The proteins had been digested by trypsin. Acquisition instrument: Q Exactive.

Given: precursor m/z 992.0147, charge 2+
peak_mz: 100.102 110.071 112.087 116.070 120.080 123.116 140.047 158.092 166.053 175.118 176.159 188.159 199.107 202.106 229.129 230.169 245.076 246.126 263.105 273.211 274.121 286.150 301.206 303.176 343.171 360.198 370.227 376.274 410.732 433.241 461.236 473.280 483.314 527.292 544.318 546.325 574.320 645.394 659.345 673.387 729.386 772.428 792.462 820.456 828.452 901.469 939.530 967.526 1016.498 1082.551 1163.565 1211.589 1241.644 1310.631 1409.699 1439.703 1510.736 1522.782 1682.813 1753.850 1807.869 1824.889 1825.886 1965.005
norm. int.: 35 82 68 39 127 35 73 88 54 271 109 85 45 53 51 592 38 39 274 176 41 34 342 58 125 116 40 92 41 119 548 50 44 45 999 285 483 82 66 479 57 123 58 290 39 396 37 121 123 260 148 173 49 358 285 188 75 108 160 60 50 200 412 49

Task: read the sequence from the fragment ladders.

The precursor sits at m/z 992.0147 with charge 2+, so the neutral mass is 1982.015 Da.

y fragments, read from the C-terminus, starting with one water and one proton (19.018):
y1 175.118: +156.100 = R
y ion 303.176: +128.058 = possibly Q, or A + G (order not shown)
y ion 360.198: +57.022 = G
y ion 473.280: +113.082 = L/I
y ion 544.318: +71.038 = A
y ion 659.345: +115.027 = D
y ion 772.428: +113.083 = L/I
y ion 901.469: +129.041 = E
y ion 1016.498: +115.029 = D
y ion 1163.565: +147.067 = F
y ion 1310.631: +147.066 = F
y ion 1409.699: +99.068 = V
y ion 1522.782: +113.083 = L/I
y ion 1682.813: +160.031 = C(+57.02)
From the last y ion to the whole peptide (MH+): 300.21 = A with the terminal +229.16

In the b series, reading runs from the N-terminus and begins at a proton (1.007):
b1 301.206: +300.199 = A with the terminal +229.16
b2 461.236: +160.030 = C(+57.02)
b3 574.320: +113.084 = L/I
b4 673.387: +99.067 = V
b5 820.456: +147.069 = F
b6 967.526: +147.070 = F
b7 1082.551: +115.025 = D
b8 1211.589: +129.038 = E
b10 1439.703: +228.114 = possibly D + L/I, or E + V (order not shown)
b11 1510.736: +71.033 = A

That gives [+229.1629]-AC[+57.0215]LVFFDELDALG[128.058]R; these steps do not settle the rest. Leu and Ile weigh the same, so both are written L.

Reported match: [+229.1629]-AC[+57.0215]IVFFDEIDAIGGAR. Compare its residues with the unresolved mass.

128.058 = GA (calculated 128.059)
Total: 1982.013 Da calculated, 1982.015 Da from the precursor.

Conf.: secure
Labelled peaks: imm. R-NH3 112.09; imm. F 120.08; y1-NH3 158.09; y1 175.12; y2-NH3 229.13; cleaved tag 230.17; internal-DE 245.08; internal-C[+57.0215]I-CO 246.13; a1 273.21; internal-C[+57.0215]I 274.12; y3-NH3 286.15; b1 301.21; y3 303.18; y4-NH3 343.17; y4 360.20; a2 433.24; b2 461.24; y5 473.28; y6-NH3 527.29; y6 544.32; a3 546.33; b3 574.32; a4 645.39; y7 659.35; b4 673.39; y8 772.43; a5 792.46; b5 820.46; y9 901.47; a6 939.53; b6 967.53; y10 1016.50; b7 1082.55; y11 1163.57; b8 1211.59; y12 1310.63; y13 1409.70; b10 1439.70; b11 1510.74; y14 1522.78; y15 1682.81